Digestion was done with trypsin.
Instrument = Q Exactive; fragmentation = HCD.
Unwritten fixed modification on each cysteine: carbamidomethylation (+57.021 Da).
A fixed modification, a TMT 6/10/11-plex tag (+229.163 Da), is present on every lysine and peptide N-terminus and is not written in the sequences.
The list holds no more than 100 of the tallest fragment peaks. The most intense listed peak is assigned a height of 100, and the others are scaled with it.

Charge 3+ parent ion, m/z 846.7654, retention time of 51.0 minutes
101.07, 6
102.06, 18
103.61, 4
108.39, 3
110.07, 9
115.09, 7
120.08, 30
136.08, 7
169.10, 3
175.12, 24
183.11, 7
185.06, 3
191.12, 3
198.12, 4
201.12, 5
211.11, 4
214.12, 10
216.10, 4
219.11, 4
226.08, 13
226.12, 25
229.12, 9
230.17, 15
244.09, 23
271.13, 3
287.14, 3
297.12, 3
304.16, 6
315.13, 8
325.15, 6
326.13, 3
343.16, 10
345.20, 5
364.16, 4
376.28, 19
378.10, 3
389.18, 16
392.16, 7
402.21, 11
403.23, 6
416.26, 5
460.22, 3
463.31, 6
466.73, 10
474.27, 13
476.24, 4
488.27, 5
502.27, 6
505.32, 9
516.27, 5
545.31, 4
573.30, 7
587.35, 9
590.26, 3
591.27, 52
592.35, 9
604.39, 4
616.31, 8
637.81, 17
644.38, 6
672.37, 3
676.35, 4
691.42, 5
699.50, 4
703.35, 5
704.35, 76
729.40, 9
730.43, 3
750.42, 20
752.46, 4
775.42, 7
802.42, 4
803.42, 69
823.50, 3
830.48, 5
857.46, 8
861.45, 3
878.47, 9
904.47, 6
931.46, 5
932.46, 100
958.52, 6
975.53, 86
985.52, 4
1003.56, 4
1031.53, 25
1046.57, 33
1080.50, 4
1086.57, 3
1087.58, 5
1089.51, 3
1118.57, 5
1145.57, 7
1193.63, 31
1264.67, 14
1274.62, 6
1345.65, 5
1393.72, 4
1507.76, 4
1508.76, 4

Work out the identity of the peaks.
Q immonium = 101.07, E immonium = 102.06, F immonium = 120.08, Y immonium = 136.08, internal AP = 169.10, y1 = 175.12, internal AF-CO = 191.12, internal PQ-CO = 198.12, internal DL-CO = 201.12, internal VN = 214.12, internal NE-CO = 216.10, internal AF = 219.11, internal NE-H2O = 226.08, internal PQ = 226.12, internal DL = 229.12, intact tag = 230.17, internal NE = 244.09, y2-NH3 = 287.14, internal NEA-H2O = 297.12, y2 = 304.16, internal NEA = 315.13, internal EVN-H2O = 325.15, internal EVN = 343.16, b1 = 345.20, internal PQY = 389.18, y3 = 403.23, internal APQY = 460.22, y4 = 474.27, b2 = 476.24, y8^2+ = 488.27, internal PQYL = 502.27, internal PQYLA = 573.30, y5 = 587.35, b3 = 591.27, internal PQYLAV = 672.37, a4 = 676.35, b4 = 704.35, y6 = 750.42, a5 = 775.42, b5 = 803.42, y7-NH3 = 861.45, y7 = 878.47, a6 = 904.47, b6 = 932.46, y8 = 975.53, b7 = 1031.53, y9 = 1046.57, b8 = 1145.57, y10 = 1193.63, y11 = 1264.67, b9 = 1274.62, b10 = 1345.65, y12 = 1393.72, y13 = 1507.76, y13 iso1 = 1508.76

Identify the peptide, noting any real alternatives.
DMDLVEVNEAFAPQYLAVER, probability 0.99

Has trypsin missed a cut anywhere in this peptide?
Zero missed sites.

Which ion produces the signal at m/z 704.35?
The peak at m/z 704.35 is b4: the first 4 residues (DMDL), charge 1+.

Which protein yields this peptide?
3-ketoacyl-CoA thiolase, mitochondrial (ACAA2, P42765), residues 313 to 332.